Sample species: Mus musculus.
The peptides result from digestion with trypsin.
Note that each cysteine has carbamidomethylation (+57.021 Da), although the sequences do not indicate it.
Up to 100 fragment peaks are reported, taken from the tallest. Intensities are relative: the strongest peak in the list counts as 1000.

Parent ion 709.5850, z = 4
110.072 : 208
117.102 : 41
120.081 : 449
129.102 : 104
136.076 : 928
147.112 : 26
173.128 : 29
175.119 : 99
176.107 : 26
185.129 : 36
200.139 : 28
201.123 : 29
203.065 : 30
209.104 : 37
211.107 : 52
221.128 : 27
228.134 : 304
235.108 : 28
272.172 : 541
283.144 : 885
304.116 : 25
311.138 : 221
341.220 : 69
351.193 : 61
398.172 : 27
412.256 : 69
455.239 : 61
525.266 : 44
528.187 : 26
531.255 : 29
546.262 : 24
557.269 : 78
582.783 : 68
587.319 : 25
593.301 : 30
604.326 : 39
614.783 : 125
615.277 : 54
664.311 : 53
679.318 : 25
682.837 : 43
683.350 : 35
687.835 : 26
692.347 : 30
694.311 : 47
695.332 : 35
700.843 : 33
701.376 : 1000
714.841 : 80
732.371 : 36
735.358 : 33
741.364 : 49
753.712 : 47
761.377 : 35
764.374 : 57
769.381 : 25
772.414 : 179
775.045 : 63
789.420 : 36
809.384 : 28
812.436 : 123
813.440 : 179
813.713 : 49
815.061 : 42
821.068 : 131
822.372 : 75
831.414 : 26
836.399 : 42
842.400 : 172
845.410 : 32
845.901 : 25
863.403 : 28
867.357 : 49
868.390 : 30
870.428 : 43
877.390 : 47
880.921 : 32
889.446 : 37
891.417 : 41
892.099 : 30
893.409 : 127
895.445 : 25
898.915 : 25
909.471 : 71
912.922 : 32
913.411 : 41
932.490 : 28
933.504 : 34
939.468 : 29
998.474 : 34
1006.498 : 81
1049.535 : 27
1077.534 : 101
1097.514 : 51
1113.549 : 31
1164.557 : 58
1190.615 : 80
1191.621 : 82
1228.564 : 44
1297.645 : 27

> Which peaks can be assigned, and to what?
701.376 y6; 136.076 Y immonium; 283.144 a2; 120.081 F immonium; 311.138 b2; 110.072 H immonium; 772.414 y7; 842.400 y24^3+; 614.783 y11^2+; 175.119 y1; 714.841 y13^2+; 557.269 y10^2+; 909.471 y8; 582.783 y11-CH4SO^2+; 775.045 y22^3+; 351.193 y6^2+; 455.239 y8^2+; 1164.557 y11-CH4SO; 764.374 y14^2+; 664.311 y12^2+; 741.364 y21^3+; 525.266 y10-CH4SO^2+; 1228.564 y11; 682.837 y13-CH4SO^2+; 891.417 y25^3+; 604.326 y5; 209.104 int. HA; 889.446 y16^2+; 732.371 y14-CH4SO^2+; 695.332 b13-H2O^2+; 203.065 int. SD; 593.301 y16^3+; 173.128 int. VT-CO; 201.123 int. VT; 235.108 int. FS; 1049.535 y10-CH4SO; 398.172 b3; 304.116 int. SDT

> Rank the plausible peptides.
YFSDTGGSDKHLVTVN(+0.98)GM(+15.99)HAPGLCVR
Certainty: very high
Competing matches: none close

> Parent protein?
Prostatic spermine-binding protein (Sbp, P15501), residues 118 to 143.

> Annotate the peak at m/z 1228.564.
Ion: y11. m/z: 1228.564. Corresponds to the last 11 residues (NGMHAPGLCVR), charge 1+.

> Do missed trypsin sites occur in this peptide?
Total missed: 1 (after K10).

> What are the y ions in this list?
y1, y5, y6, y7, y8, y10, y11, y12, y13, y14, y16, y21, y22, y24 and y25.